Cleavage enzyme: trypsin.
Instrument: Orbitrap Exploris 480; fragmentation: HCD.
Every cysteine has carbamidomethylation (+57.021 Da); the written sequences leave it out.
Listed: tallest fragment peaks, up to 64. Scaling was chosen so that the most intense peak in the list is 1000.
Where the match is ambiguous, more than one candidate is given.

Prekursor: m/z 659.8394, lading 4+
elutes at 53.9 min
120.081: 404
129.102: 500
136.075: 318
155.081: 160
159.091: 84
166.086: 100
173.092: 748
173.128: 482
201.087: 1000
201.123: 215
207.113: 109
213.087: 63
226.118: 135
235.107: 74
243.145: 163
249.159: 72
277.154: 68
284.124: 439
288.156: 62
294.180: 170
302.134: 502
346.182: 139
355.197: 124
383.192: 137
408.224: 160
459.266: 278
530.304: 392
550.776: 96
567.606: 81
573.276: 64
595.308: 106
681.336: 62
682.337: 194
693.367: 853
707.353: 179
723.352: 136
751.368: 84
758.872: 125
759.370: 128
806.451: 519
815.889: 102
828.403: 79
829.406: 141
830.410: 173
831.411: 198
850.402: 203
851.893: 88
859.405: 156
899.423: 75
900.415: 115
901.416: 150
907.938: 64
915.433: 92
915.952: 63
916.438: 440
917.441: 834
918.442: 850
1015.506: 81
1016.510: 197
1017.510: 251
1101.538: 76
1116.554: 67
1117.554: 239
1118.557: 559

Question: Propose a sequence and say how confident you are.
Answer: KNAM[Oxidation]FVPHYNLNANSIIYALNGR (0.99)

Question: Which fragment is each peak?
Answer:
346.182,y3
459.266,y4
530.304,y5
693.367,y6
806.451,y7
243.145,b2
707.353,b6
723.352,b12^2
758.872,b13^2
815.889,b14^2
859.405,b15^2
573.276,b15^3
915.952,b16^2
226.118,b2-NH3
850.402,b15-H2O^2
120.081,imm. F
136.075,imm. Y
759.370,b13^2+i